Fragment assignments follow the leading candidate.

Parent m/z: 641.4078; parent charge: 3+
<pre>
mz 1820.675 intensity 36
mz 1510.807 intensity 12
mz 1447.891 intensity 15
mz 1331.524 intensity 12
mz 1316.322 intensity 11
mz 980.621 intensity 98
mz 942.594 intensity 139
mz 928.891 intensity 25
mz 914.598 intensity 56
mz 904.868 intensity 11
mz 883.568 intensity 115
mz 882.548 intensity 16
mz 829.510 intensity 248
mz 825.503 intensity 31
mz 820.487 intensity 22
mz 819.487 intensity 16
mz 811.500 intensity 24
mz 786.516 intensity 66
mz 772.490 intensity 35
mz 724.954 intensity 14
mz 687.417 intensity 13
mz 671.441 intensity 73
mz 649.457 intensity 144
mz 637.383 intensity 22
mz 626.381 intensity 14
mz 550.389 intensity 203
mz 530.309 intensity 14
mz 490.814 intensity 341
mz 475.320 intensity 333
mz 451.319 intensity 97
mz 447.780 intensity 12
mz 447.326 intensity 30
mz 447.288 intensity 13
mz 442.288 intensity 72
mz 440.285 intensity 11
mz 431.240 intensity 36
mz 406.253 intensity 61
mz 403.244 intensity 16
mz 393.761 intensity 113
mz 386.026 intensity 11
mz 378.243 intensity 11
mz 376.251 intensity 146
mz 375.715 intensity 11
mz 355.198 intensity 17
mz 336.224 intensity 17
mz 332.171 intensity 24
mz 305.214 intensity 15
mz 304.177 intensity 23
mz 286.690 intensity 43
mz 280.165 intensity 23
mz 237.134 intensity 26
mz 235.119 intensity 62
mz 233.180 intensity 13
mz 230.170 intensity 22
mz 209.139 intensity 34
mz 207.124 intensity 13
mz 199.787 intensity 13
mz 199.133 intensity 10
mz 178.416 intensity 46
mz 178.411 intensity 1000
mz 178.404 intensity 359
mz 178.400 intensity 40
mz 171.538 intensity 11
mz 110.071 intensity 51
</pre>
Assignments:
451.319 → y1 +K(tmtpro)
550.389 → y2 +V
649.457 → y3 +V
786.516 → y4 +H
393.761 → y4(2+)
883.568 → y5 +P
442.288 → y5(2+)
980.621 → y6 +P
490.814 → y6(2+)
1447.891 → y11
376.251 → b1 +(tmtpro)-A
475.320 → b2 +V
671.441 → b4 +PV
772.490 → b5 +T
829.510 → b6 +G
942.594 → b7 +I
637.383 → b10(2+) +PPH
811.500 → b6-18
447.326 → a2
914.598 → a7
207.124 → int PH-28
209.139 → int HV-28
235.119 → int PH
237.134 → int HV
332.171 → int PPH
355.198 → int PVTG
431.240 → int PPHV
530.309 → int PPHVV
110.071 → Imm-H
305.214 → cleaved tag
Call: (tmtpro)-AVPVTGIPPHVVK(tmtpro)
Confidence: 0.99
Chemical formula: C78[13C]14H154N18[15N]4O21
Bond coverage: 11 of 12
Protein match: Ras GTPase-activating protein-binding protein 1 (G3BP1, Q13283)
Organism: Homo sapiens
Neutral mass: 1921.202 Da
Termini: one end was not made by the enzyme
Residues the ladder does not order: P3-V4

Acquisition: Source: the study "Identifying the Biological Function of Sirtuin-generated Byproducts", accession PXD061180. Biological source: Homo sapiens. Experimental condition: strain: HCT116; material: cell lysate; extract: soluble fraction after 48-58 °C heat gradient; multiplexed treatments: water control, O-acetyl-ADP-ribose, ADP-ribose, nicotinamide, NAD, AMP (1 mM each). Enzymatic digestion was performed using trypsin. Which instrument and fragmentation? Orbitrap Fusion Lumos and HCD.